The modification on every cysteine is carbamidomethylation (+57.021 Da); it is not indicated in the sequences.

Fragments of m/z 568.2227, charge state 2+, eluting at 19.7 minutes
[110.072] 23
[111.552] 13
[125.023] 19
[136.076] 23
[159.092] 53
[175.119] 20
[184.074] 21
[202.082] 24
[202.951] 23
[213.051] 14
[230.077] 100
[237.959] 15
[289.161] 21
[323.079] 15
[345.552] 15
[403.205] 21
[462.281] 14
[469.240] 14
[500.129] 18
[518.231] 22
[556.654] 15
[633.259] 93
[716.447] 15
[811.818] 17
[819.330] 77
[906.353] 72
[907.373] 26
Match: NDSWDN[Deamidated]NNR 0.80 or NDSWDNN[Deamidated]NR 0.15
These differ only in where the modification sits.
From protein: Trinucleotide repeat-containing gene 6B protein (TNRC6B, Q9UPQ9) | Organism: Homo sapiens | Neutral mass: 1134.431 Da
Interpreted peaks for the leading candidate: b2+ = 230.077, y5+ = 633.259, y6+ = 819.330, Imm-W = 159.092, a2+ = 202.082, y4+ = 518.231, y3+ = 403.205, y2+ = 289.161, y1+ = 175.119, b2-NH3+ = 213.051

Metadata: Sample species: Homo sapiens. Conditions of this sample: strain: HEK293T; medium: DMEM with 10% fetal calf serum and 2 mM glutamine; method: Q Exactive, HCD, label-free. Proteolysis was carried out with trypsin. Ions fragmented via HCD.